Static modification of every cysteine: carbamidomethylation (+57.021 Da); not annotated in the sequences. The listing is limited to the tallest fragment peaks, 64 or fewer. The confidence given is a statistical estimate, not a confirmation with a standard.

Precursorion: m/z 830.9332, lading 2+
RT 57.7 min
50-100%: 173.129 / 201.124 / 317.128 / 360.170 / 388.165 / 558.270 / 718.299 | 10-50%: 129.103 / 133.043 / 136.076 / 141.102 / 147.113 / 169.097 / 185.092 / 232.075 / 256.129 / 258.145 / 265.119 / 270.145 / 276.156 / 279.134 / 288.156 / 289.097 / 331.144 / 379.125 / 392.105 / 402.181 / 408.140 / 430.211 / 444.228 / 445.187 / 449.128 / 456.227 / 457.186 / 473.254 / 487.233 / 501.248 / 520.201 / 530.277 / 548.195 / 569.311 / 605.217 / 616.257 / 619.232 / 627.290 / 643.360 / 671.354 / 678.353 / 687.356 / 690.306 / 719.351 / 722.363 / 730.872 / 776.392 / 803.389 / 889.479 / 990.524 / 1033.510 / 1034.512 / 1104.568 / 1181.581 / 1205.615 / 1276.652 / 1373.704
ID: SISPATNTLSNWIEK
Chance of being right: 99%
Chemical formula: C73H117N19O25
Error: +3.0 ppm
Cleavages seen: 10 of 14
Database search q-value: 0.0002
Order taken from the database: S1-I2, S10-I13
Marked peaks: 129.103: y1-H2O, 147.113: y1, 173.129: a2, 201.124: b2, 256.129: int. SPA, 258.145: y2-H2O, 270.145: b3-H2O, 276.156: y2, 288.156: b3, 501.248: int. LSNW, 671.354: y5-H2O, 678.353: y12-H2O 2+, 687.356: y12 2+, 722.363: y13-NH3 2+, 730.872: y13 2+, 776.392: y6, 889.479: y7, 990.524: y8, 1104.568: y9, 1205.615: y10, 1276.652: y11, 1373.704: y12

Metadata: The sample is from Actinia fragacea. Sample conditions: extract: SDT buffer protein extract, trypsin digest. Protease for the digest: trypsin. Instrument: Q Exactive HF, HCD.